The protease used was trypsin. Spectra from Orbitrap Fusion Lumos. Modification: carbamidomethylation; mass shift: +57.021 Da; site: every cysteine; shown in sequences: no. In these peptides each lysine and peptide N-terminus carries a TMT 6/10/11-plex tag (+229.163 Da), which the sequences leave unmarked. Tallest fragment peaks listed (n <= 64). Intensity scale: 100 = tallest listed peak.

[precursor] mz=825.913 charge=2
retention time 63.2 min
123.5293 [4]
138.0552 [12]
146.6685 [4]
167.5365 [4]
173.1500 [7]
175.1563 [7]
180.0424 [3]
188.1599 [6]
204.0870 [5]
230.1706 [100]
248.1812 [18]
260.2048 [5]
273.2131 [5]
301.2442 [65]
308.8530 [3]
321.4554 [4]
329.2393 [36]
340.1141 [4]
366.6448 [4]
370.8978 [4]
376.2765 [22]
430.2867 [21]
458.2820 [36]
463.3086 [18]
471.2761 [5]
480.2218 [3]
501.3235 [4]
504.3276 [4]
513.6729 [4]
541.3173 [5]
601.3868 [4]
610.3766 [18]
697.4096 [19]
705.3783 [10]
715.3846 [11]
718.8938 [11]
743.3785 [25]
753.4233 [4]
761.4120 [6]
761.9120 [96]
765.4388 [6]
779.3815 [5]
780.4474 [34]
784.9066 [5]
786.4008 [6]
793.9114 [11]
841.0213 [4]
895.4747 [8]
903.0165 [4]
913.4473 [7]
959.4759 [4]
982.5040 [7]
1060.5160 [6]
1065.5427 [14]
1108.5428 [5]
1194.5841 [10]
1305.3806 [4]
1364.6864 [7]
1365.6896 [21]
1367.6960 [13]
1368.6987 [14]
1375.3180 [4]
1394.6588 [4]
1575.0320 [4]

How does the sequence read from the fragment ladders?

A precursor at m/z 825.913 with charge 2+ means a neutral mass of 1649.811 Da.

The y ions, taken from the C-terminus, build up from water plus a proton (19.018):
y1 376.2765: +357.2587 = K(+229.16)
y2 463.3086: +87.0321 = S
y3 610.3766: +147.0680 = F
y4 697.4096: +87.0330 = S
y6 959.4759: +262.0663 = a gap that fits D + M(+15.99), or M + M (order open)
MH+ minus the last y ion: 691.34 = a gap, not read here

b ions: N-terminus first, starting mass one proton (1.007):
b1 329.2393: +328.2320 = V with the terminal +229.16
b2 458.2820: +129.0427 = E

Given the precursor mass, the b ion at 458.2820 and the y ion at 959.4759 break bonds that are 234.07 apart: a gap that fits M(+15.99) + S (order open)

These singly charged ions give only part of the sequence: VE<gap 234.07><gap 262.0663>SFSK.

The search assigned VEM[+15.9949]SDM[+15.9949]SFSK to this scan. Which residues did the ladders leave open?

- M[+15.9949]S: calculated 234.067, observed 234.07
- DM[+15.9949]: calculated 262.062, observed 262.0663
The whole peptide comes to 1649.805 Da, against 1649.811 measured.

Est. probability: 99%
Peak identities: 376.2765 [y(1)], 463.3086 [y(2)], 610.3766 [y(3)], 697.4096 [y(4)], 959.4759 [y(6)], 329.2393 [b(1)], 458.2820 [b(2)], 780.4474 [y(5)-CH4SO], 895.4747 [y(6)-CH4SO], 982.5040 [y(7)-CH4SO], 541.3173 [b(3)-CH4SO], 743.3785 [b(5)-CH4SO], 301.2442 [a(1)], 430.2867 [a(2)], 793.9114 [p-CH4SO++], 230.1706 [intact tag]